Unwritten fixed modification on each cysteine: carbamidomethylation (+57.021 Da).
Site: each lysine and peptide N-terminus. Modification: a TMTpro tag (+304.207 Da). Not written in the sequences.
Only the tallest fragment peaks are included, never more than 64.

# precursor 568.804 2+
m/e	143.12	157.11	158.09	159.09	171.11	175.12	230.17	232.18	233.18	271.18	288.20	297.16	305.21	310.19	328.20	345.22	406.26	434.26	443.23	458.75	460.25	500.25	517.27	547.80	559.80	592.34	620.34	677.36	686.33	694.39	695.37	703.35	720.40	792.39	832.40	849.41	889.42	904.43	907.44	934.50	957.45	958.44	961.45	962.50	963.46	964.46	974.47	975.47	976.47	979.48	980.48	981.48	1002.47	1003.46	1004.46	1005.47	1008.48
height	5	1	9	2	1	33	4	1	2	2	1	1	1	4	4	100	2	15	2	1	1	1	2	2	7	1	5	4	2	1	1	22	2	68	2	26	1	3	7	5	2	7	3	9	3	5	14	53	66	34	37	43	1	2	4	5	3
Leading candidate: EWGDGIR
Probability correct: 99%
Modifications: only the fixed ones
Theoretical neutral mass: 1135.5947 Da
Explained intensity: 51%
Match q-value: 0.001
Residues whose order the peaks leave open: none
Interpreted peaks:
mz,ion
175.12,y1
288.20,y2
345.22,y3
460.25,y4
517.27,y5
703.35,y6
434.26,b1
620.34,b2
677.36,b3
792.39,b4
849.41,b5
962.50,b6
157.11,y1-H2O
158.09,y1-NH3
271.18,y2-NH3
328.20,y3-NH3
443.23,y4-NH3
500.25,y5-NH3
686.33,y6-NH3
406.26,a1
592.34,a2
934.50,a6
559.80,prec-H2O++
143.12,int GI-CO
171.11,int GI
159.09,imm W
305.21,cleaved tag

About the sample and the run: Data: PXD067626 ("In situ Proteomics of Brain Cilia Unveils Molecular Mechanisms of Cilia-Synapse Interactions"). Taxon: Mus musculus. The sample: extract: streptavidin-enriched biotinylated proteins; fraction: fraction 4. The sample was digested using trypsin. Fragment ions were generated by HCD.